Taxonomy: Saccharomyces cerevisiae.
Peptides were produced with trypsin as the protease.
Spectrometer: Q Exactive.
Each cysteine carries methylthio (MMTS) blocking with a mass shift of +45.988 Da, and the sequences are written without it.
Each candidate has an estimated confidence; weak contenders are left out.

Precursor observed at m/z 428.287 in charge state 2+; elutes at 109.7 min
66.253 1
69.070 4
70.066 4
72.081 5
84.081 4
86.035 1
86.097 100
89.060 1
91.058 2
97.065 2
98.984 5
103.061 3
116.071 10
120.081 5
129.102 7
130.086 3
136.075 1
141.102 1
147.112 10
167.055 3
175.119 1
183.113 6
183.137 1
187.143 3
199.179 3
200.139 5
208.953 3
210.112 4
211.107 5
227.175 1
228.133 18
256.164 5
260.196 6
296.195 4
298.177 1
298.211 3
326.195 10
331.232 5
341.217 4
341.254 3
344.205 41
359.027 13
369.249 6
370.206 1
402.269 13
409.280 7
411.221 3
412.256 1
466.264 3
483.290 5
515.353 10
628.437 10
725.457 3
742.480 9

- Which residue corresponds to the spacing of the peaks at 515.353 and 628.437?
  The separation is 113.084, consistent with leucine or isoleucine (L/I) at residue mass 113.084.

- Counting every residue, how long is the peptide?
  Peptide length = 8 residues.

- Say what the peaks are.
  86.097 Imm-L/I | 228.133 b2 | 402.269 y4 | 628.437 y6 | 147.112 y1 | 515.353 y5 | 742.480 y7 | 129.102 y1-18 | 260.196 y2 | 369.249 int(LIAA) | 256.164 int(IAA) | 200.139 a2 | 211.107 b2-17 | 331.232 y3 | 84.081 Imm-K-17 | 341.217 b3 | 298.211 int(LIA) | 199.179 int(LI-28) | 130.086 y1-17 | 725.457 y7-17 | 412.256 int(NLIA) | 227.175 int(LI)

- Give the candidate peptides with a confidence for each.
  INLIAAIK
Certainty: firm

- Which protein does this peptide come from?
  Transposon Ty2-LR2 Gag-Pol polyprotein (TY2B-LR2, P0C2J5), residues 1228 to 1235 (shared; other genes: 10).

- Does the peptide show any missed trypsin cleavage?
  No missed cleavages.